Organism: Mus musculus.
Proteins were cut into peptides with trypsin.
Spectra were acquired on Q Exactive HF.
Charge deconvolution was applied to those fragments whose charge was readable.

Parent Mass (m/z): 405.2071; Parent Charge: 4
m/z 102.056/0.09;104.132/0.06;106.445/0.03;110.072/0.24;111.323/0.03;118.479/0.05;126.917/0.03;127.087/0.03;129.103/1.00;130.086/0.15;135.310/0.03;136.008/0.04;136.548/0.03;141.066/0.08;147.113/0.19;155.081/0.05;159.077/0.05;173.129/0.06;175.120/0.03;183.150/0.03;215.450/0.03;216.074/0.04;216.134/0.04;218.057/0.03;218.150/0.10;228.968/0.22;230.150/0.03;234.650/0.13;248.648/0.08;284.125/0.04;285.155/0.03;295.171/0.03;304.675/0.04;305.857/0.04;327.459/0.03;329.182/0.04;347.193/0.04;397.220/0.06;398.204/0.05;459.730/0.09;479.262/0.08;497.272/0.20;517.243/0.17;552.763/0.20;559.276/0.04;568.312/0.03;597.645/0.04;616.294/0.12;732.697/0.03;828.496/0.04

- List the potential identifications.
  {"QGTKVADSSKGPDEAK": "99%"}

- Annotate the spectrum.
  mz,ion
147.113,y1 +K
218.150,y2 +A
347.193,y3 +E
559.276,y5 +PD
616.294,y6 +G
459.730,y9(2+) +SSK
517.243,y10(2+) +D
552.763,y11(2+) +A
129.103,y1-18
130.086,y1-17
329.182,y3-18
397.220,b4-18
398.204,b4-17
497.272,b5-17
248.648,b5-18(2+)
568.312,b6-17
102.056,immonium E